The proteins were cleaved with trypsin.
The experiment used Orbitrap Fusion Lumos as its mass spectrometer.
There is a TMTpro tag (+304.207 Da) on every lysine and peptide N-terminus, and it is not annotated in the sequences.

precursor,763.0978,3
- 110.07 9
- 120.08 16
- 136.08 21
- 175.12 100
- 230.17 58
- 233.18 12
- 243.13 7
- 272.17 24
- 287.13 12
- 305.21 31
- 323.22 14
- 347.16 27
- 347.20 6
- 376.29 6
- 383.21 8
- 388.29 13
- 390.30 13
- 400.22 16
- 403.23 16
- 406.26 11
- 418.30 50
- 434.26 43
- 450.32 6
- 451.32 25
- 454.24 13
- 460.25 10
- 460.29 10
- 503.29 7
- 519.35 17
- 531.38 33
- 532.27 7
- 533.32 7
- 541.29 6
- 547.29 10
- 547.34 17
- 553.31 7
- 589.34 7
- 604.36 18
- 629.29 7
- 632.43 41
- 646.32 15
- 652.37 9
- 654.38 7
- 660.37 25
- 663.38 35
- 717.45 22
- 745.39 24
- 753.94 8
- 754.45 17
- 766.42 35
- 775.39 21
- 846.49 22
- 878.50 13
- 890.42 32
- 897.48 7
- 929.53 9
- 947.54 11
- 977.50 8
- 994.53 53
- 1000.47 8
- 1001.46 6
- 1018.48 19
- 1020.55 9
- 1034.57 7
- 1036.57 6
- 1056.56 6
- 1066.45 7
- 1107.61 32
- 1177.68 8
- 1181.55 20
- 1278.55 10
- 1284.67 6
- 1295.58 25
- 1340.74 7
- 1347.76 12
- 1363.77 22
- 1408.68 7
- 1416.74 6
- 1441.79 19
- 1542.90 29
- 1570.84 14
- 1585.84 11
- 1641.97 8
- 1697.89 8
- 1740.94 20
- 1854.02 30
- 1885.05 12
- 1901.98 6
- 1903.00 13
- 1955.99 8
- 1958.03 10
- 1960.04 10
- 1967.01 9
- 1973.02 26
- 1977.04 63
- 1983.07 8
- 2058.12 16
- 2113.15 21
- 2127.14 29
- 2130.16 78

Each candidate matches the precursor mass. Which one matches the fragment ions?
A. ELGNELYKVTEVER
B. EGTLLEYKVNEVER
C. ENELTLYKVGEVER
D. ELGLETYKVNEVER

ELGLETYKVNEVER, option D. b and y ions that find a matching peak: 11 for A, 16 for B, 8 for C and 21 for D.

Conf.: 99%
Fragment assignments: imm(Y) (136.08); y1 (175.12); y2-NH3 (287.13); tag ion (305.21); y3 (403.23); a1 (406.26); b1 (434.26); a2 (519.35); y4 (532.27); b2 (547.34); b3 (604.36); y5-NH3 (629.29); y5 (646.32); b4 (717.45); y6 (745.39); b5 (846.49); b6-H2O (929.53); b6 (947.54); y7 (1177.68); y8 (1340.74); y9 (1441.79); b8 (1542.90); y10 (1570.84); b9 (1641.97); y12 (1740.94); y13 (1854.02); b11 (1885.05); b13 (2113.15)